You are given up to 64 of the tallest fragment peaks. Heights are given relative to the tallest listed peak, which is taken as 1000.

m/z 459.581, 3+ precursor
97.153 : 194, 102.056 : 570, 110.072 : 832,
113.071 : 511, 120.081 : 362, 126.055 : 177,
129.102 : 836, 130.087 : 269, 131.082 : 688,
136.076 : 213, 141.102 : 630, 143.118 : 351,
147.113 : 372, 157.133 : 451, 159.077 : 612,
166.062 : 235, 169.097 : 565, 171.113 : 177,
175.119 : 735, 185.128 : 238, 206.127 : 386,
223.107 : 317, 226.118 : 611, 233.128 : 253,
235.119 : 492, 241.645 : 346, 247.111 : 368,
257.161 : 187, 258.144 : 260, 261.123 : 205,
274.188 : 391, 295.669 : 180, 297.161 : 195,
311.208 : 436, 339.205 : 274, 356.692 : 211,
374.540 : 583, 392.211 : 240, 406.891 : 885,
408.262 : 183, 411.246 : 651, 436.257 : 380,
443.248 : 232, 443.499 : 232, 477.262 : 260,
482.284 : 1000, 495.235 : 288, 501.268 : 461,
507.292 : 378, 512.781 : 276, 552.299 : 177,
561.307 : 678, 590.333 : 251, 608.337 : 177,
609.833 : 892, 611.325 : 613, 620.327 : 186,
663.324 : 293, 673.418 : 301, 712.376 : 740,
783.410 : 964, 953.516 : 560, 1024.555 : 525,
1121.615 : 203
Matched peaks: 102.056 -> E immonium, 110.072 -> H immonium, 131.082 -> a2, 141.102 -> PA-CO internal, 143.118 -> GL-CO internal, 157.133 -> LA-CO internal, 159.077 -> b2, 169.097 -> PA internal, 171.113 -> GL internal, 175.119 -> y1, 185.128 -> LA internal, 206.127 -> y3²⁺, 226.118 -> PAG internal, 241.645 -> y4²⁺, 257.161 -> y2-NH3, 274.188 -> y2, 297.161 -> y5-H2O²⁺, 339.205 -> PAGL internal, 356.692 -> y6²⁺, 374.540 -> y11³⁺, 392.211 -> y7²⁺, 406.891 -> y12³⁺, 411.246 -> y3, 436.257 -> PPAGL internal, 477.262 -> y9²⁺, 482.284 -> y4, 507.292 -> PPAGLA internal, 512.781 -> y10²⁺, 552.299 -> y11-H2O²⁺, 561.307 -> y11²⁺, 609.833 -> y12²⁺, 611.325 -> y5, 712.376 -> y6, 783.410 -> y7, 953.516 -> y9, 1024.555 -> y10, 1121.615 -> y11
Assignment: GTPPAGLATEAHVR
Est. probability: 0.99
Calculated monoisotopic mass: 1375.7208 Da
Explained intensity: 69%
Bonds covered: 11 of 13
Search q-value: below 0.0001
Taxon: Mus musculus

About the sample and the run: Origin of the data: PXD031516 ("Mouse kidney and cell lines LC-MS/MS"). Biological source: Mus musculus. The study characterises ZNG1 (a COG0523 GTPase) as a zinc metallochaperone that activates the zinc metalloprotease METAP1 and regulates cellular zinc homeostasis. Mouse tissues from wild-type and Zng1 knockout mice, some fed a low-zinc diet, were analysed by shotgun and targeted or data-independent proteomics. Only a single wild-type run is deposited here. Sample details: genotype: wild type. Proteolysis was carried out with trypsin. Fragmentation used: HCD.